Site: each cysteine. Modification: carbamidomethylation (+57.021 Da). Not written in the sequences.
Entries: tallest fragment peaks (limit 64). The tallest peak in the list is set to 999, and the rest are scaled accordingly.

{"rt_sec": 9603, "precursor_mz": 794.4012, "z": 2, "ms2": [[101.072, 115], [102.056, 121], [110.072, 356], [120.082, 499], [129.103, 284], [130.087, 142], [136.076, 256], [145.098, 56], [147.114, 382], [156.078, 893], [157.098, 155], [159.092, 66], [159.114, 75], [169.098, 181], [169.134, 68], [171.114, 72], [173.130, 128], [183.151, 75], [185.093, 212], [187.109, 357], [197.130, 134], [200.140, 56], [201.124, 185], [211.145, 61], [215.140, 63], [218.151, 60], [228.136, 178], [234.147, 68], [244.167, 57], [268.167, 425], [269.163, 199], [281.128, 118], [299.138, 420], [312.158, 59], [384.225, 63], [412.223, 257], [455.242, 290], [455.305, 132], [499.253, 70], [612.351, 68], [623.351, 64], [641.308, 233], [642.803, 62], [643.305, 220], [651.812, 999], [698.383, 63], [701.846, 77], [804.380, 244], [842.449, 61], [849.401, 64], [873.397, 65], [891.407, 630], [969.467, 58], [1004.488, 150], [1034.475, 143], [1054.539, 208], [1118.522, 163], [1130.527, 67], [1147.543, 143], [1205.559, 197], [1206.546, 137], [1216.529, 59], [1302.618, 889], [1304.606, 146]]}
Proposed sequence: VSVPSNLSYGEWLH
Match probability: 99%
Lower-ranked matches: none
PTMs: none; Molecular formula: C73H106N18O22; Monoisotopic mass: 1586.7729 Da; From protein: Kinectin (KTN1, Q86UP2); Neutral mass: 1586.788 Da; Order taken from the database: V1-S2, G10-E11
What each peak is:
y11++ 651.812
y1+ 156.078
y11+ 1302.618
y7+ 891.407
b3-H2O+ 268.167
int PSN 299.138
b2+ 187.109
H immonium 110.072
y3+ 455.242
int PSNL 412.223
Y immonium 136.076
y6+ 804.380
y5+ 641.308
y11-NH3++ 643.305
int PS 185.093
y2+ 269.163
y10+ 1205.559
int LS 201.124
b2-H2O+ 169.098
int NL 228.136
y9+ 1118.522
int PS-CO 157.098
y8+ 1004.488
int VP 197.130
int LS-CO 173.130
E immonium 102.056
int PSN-H2O 281.128
a2+ 159.114
int PSNLS 499.253
int VP-CO 169.134
W immonium 159.092
y7-H2O+ 873.397
y11-H2O++ 642.803
int NL-CO 200.140

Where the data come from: The sample analysed here came from Homo sapiens. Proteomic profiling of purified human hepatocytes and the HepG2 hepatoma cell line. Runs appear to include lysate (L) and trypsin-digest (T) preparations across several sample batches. Fragmentation was done with HCD.